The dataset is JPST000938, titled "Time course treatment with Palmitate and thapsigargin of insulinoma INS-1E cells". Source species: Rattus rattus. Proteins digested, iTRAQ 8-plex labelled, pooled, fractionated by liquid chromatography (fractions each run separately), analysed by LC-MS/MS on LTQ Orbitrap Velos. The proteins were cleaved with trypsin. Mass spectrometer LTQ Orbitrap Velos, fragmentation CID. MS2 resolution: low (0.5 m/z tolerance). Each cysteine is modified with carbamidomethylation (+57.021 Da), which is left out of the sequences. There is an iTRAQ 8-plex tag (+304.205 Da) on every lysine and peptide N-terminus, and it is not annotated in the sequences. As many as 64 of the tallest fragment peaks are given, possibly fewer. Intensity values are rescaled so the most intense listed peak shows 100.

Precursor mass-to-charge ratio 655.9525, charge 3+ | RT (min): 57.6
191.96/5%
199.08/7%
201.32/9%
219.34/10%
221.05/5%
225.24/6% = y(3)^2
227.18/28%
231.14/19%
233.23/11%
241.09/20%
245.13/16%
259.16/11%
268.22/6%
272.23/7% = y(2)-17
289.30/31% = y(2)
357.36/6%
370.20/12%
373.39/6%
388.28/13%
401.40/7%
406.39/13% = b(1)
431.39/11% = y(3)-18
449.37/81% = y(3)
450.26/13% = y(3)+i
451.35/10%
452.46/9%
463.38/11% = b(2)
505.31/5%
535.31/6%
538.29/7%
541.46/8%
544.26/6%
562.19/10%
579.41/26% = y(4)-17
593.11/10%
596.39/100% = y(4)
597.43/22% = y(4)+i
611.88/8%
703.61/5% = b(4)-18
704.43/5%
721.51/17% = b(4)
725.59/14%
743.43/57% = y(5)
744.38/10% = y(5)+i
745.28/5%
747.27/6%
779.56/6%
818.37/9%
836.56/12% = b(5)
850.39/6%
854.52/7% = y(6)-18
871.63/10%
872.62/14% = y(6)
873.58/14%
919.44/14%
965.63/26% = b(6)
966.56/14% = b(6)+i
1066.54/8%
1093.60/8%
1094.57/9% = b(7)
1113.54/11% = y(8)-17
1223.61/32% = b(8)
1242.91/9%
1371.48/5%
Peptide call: TGEEDEEEFFCNR [0.99]
Formula: C75[13C]7H120N21[15N]O32S
Precursor mass error: -0.4 ppm
Bond coverage: 10 of 12
From protein: E3 SUMO-protein ligase RanBP2 (Ranbp2, A0A8I5YC36)
Protein positions: 1180-1192
Precursor neutral mass: 1964.836 Da
Stretches of unproven order: N12-R13